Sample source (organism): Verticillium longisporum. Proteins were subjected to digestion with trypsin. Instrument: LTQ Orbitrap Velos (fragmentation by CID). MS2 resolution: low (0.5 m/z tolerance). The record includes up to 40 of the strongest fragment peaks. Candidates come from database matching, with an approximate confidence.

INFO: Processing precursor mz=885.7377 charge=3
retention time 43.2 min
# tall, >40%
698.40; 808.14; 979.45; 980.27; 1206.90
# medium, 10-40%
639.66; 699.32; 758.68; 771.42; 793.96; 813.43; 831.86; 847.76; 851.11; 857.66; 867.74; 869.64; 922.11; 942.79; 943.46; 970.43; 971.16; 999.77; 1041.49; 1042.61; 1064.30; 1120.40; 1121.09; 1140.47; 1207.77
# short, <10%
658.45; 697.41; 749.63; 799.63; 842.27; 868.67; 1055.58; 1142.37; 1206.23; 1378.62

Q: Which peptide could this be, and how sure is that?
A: DKGDLEIFC(cam)NADHVVEDPNNPEK
Est. probability: 0.99

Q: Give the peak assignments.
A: y11^2+ at 639.66, b6 at 658.45, y6 at 698.40, y6 isotope at 699.32, b13^2+ at 758.68, b7 at 771.42, b14^2+ at 808.14, y7 at 813.43, y22^3+ at 847.76, b15^2+ at 857.66, y15^2+ at 869.64, b16^2+ at 922.11, y16^2+ at 942.79, b17-18^2+ at 970.43, b17^2+ at 979.45, y17^2+ at 999.77, y9 at 1041.49, y9 isotope at 1042.61, y18^2+ at 1064.30, y19^2+ at 1120.40, y10 at 1140.47, b20^2+ at 1142.37, y21^2+ at 1206.90, b12 at 1378.62